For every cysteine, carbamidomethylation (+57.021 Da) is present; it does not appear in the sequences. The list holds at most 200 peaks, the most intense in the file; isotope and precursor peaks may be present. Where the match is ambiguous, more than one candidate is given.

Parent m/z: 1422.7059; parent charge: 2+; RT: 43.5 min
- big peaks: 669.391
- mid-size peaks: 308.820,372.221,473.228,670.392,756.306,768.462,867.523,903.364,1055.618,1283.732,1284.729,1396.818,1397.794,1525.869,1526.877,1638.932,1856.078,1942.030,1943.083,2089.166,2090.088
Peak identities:
- 372.221: y4
- 669.391: y7
- 768.462: y8
- 867.523: y9
- 1055.618: y11
- 1283.732: y13
- 1396.818: y14
- 1525.869: y15
- 1638.932: y16
- 1942.030: y19
- 756.306: b7
- 903.364: b8
- 670.392: y7 13C
- 1284.729: y13 13C
- 1526.877: y15 13C
Best candidate: DDAEDPIFSDTLELDLSTVVPSLAGPK
Chance of being right: 0.45
Lower-ranked matches: DDAEDPLFSDTLELDLSTVVPSLAGPK (confidence 0.45)
These differ only by I and L, which have the same mass.

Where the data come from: Sample organism: Myxococcus xanthus. Recorded for this sample: material: cells; treatment: biotin 100 µM and cephalexin 35 µg/ml; time: 4 h; medium: 1% CTT liquid medium; extract: streptavidin enrichment of biotinylated proteins, on-bead tryptic digest. Peptides were generated by digestion with trypsin. Instrument: Orbitrap Exploris 480, HCD.